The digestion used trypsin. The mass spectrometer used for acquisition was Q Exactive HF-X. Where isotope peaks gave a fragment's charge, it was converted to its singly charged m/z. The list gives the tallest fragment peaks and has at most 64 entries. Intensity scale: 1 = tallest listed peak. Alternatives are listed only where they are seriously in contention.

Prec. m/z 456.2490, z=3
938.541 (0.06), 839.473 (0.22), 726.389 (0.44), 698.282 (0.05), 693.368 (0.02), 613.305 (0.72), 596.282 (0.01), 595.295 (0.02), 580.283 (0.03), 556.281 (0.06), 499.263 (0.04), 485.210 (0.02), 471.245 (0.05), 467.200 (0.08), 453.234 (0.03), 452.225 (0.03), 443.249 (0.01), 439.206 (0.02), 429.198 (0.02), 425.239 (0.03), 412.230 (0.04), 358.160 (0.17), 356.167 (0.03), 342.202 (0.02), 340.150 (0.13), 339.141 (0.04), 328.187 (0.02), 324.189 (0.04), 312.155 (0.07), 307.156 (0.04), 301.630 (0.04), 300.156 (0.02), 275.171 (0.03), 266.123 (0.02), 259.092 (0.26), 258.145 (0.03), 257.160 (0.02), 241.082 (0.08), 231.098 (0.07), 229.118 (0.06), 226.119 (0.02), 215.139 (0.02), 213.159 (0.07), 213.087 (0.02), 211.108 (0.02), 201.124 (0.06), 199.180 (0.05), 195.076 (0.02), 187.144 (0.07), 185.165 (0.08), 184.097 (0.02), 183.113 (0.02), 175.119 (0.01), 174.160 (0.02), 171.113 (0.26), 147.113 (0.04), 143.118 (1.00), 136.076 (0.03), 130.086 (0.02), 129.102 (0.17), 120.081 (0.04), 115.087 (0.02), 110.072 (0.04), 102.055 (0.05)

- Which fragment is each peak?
  y(1) (147.113), y(2) (275.171), y(3) (412.230), y(4) (499.263), y(5) (556.281), y(6) (613.305), y(6)++ (307.156), y(7) (726.389), y(8) (839.473), y(9) (938.541), b(2) (171.113), b(3) (300.156), b(4) (429.198), y(1)-H2O (129.102), y(1)-NH3 (130.086), y(2)-H2O (257.160), y(2)-NH3 (258.145), y(6)-H2O (595.295), y(6)-NH3 (596.282), a(2) (143.118), int VL-CO (185.165), int EV-CO (201.124), int EV-H2O (211.108), int VL (213.159), int EV (229.118), int EE-CO (231.098), int EE-H2O (241.082), int EE (259.092), int HQ (266.123), int GGSH (339.141), int EEV-H2O (340.150), int EVL (342.202), int EEV (358.160), int IEEV (471.245), immonium E (102.055), immonium H (110.072)

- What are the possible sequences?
  GIEEVLIGGSHQK
Assignment confidence: 0.99
Competing matches: none found

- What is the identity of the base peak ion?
  m/z 143.118 is assigned as a(2), that is, the first 2 residues (GI), charge 1+, minus CO.

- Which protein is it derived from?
  Collagen alpha-1(VI) chain (col6a1, Q801S8), residues 161 to 173; number of other genes with the same peptide: 2.

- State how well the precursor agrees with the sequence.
  The expected m/z is 456.2490, making the error 0.0 ppm.

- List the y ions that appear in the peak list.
  y1, y2, y3, y4, y5, y6, y7, y8 and y9.